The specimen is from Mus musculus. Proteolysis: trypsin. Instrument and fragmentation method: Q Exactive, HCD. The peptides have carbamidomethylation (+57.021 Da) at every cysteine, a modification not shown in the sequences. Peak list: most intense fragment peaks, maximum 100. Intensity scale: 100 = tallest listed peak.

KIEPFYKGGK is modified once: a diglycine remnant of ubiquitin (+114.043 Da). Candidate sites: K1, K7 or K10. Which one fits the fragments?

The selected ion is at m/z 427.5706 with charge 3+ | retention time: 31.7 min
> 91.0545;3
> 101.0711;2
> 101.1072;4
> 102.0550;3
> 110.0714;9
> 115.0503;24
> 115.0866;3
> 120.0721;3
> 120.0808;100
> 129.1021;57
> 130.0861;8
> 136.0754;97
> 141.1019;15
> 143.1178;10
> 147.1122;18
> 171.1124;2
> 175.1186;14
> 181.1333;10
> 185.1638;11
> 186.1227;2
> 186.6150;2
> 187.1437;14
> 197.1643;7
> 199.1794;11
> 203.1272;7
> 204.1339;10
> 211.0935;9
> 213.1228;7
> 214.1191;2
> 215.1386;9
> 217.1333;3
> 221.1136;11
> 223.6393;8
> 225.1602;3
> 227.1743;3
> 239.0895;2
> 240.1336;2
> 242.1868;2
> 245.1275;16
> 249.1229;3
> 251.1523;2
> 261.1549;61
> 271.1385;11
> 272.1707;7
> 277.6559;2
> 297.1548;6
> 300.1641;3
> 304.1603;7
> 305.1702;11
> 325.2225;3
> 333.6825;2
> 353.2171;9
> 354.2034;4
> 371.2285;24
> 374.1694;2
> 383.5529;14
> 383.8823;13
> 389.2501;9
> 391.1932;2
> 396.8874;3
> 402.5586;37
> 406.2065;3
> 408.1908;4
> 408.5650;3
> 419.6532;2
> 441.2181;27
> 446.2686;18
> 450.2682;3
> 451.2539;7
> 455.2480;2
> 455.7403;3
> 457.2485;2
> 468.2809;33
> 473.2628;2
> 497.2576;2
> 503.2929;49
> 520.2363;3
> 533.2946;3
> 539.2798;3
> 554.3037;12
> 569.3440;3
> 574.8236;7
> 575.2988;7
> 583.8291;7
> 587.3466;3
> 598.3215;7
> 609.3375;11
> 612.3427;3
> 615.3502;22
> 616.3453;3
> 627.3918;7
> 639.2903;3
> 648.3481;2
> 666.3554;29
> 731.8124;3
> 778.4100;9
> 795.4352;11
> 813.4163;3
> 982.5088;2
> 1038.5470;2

The modification resides on K7; written in full, KIEPFYK[GG]GGK. Checked against y1 at 147.1122 and y2 at 204.1339: K7 fits, no fit for K10. b4 at 468.2809, y4 at 503.2929 and y5 at 666.3554 can be explained by K7 but not by K1.

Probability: 0.99
Annotated peaks: 147.11 y1 | 204.13 y2 | 261.15 y3 | 503.29 y4 | 666.36 y5 | 333.68 y5^2 | 813.42 y6 | 455.74 y7^2 | 242.19 b2 | 371.23 b3 | 468.28 b4 | 615.35 b5 | 778.41 b6 | 129.10 y1-H2O | 130.09 y1-NH3 | 186.12 y2-H2O | 225.16 b2-NH3 | 353.22 b3-H2O | 354.20 b3-NH3 | 450.27 b4-H2O | 451.25 b4-NH3 | 598.32 b5-NH3 | 101.11 a1 | 115.05 internal GG | 217.13 internal PF-CO | 245.13 internal PF | 272.17 internal K[GG]G-CO | 300.16 internal K[GG]G | 374.17 internal EPF | 406.21 internal YK[GG] | 408.19 internal PFY | 102.06 Imm-E | 120.08 Imm-F | 136.08 Imm-Y